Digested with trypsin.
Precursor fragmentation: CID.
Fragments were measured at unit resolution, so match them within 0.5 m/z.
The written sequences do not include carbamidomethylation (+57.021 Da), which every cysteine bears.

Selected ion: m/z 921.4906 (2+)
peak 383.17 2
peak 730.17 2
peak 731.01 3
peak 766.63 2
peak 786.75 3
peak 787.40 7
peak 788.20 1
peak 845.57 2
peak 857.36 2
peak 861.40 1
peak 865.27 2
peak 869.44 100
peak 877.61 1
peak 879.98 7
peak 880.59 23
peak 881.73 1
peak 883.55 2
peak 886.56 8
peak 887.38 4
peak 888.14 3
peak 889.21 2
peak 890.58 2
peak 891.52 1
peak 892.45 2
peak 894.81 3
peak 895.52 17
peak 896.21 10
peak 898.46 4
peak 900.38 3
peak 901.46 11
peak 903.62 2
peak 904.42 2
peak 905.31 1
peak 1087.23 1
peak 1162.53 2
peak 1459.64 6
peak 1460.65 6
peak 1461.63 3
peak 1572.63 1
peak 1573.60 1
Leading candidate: not identified
Measured neutral mass: 1840.967 Da